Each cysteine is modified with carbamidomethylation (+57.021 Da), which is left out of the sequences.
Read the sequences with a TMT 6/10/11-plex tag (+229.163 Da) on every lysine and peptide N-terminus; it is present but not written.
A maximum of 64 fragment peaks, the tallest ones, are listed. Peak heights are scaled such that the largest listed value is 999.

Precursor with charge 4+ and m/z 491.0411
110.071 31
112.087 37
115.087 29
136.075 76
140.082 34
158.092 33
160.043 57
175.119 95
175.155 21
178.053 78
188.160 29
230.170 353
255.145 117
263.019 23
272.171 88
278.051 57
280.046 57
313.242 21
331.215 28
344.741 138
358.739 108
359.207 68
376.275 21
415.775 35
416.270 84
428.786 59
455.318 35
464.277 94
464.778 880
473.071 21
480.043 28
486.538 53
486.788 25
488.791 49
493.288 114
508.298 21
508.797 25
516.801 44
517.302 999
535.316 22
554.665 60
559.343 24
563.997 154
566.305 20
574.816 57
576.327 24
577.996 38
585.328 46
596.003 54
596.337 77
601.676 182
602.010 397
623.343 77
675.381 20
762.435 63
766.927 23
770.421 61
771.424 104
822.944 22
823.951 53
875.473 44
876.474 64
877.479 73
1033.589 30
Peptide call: EKPN[Deamidated]GPSYKPR (0.99)
Modifications: deamidation on N4
Molecular formula: C80[13C]12H148N19[15N]3O24
Share of listed intensity explained: 60%
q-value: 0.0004
Neutral mass: 1960.135 Da
Stretches of unproven order: E1-K2, P6-S7, Y8-K9
Ion assignments:
| m/z | ion |
|---|---|
| 112.087 | imm R-NH3 |
| 136.075 | imm Y |
| 158.092 | y1-NH3 |
| 175.119 | y1 |
| 230.170 | intact tag |
| 255.145 | y2-NH3 |
| 272.171 | y2 |
| 331.215 | a1 |
| 358.739 | b2++ |
| 455.318 | internal KP |
| 464.778 | b4++ |
| 486.538 | p-H2O++++ |
| 486.788 | p-NH3++++ |
| 488.791 | y6++ |
| 493.288 | b5++ |
| 508.298 | y7-H2O++ |
| 508.797 | y7-H2O++ 13C |
| 517.302 | y7++ |
| 563.997 | b9+++ |
| 566.305 | y8-NH3++ |
| 574.816 | y8++ |
| 576.327 | b7-H2O++ |
| 585.328 | b7++ |
| 623.343 | y9++ |
| 1033.589 | y7 |

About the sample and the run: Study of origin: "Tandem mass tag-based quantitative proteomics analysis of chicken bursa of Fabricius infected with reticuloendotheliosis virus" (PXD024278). Species sampled: Gallus gallus. Sample details: strain: specific-pathogen-free chicken; material: bursa of Fabricius; fraction: 5. The proteins had been digested by trypsin. The spectra come from Q Exactive Plus, and fragmentation was by HCD.